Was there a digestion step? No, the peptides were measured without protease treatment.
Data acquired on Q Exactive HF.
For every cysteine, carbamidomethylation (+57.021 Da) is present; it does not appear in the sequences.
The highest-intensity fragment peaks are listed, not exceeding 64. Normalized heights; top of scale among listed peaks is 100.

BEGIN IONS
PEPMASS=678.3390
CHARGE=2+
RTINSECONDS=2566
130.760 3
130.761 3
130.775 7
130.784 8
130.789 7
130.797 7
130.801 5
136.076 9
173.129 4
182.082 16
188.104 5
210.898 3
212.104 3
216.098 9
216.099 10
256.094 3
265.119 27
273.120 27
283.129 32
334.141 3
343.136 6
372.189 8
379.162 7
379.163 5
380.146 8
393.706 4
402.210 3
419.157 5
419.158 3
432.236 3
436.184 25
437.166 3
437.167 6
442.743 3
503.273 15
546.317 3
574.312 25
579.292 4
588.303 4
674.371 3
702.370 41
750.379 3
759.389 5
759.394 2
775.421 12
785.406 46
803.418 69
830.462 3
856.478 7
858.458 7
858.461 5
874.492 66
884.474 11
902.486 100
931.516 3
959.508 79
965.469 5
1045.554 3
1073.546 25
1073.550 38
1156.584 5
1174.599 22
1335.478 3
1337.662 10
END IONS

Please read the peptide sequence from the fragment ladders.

Converting the precursor at m/z 678.3390 (2+) to neutral mass gives 1354.663 Da.

b ladder, starting at 1.007 for a proton, read from the N-terminus:
b ion 432.236: +431.229 = a gap (residues unknown)
b ion 503.273: +71.037 = A
b ion 574.312: +71.039 = A
b ion 702.370: +128.058 = Q
b ion 803.418: +101.048 = T
b ion 902.486: +99.068 = V
b ion 959.508: +57.022 = G
b ion 1073.550: +114.042 = N
b ion 1174.599: +101.049 = T
From the last b ion to the whole peptide (MH+ - H2O): 163.06 = Y

So far the sequence reads {431.229}AAQTVGNTY, with masses in place of the unread parts.

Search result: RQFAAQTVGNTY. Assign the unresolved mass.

The gap of 431.229 is RQF, calculated 431.228.
Its calculated mass is 1354.663 Da, and the precursor gives 1354.663.

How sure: 0.99
Annotated peaks:
136.076,Y immonium
182.082,y1
188.104,int(NT-CO)
216.098,int(NT)
265.119,y2-H2O
273.120,int(GNT)
283.129,y2
372.189,int(AAQT)
379.162,y3-H2O
380.146,y3-NH3
402.210,b7 2+
432.236,b3
436.184,y4-H2O
437.167,y4-NH3
442.743,b8-H2O 2+
503.273,b4
546.317,a5
574.312,b5
579.292,b11-NH3 2+
674.371,a6
702.370,b6
775.421,a7
785.406,b7-H2O
803.418,b7
874.492,a8
884.474,b8-H2O
902.486,b8
931.516,a9
959.508,b9
1045.554,a10
1073.550,b10
1156.584,b11-H2O
1174.599,b11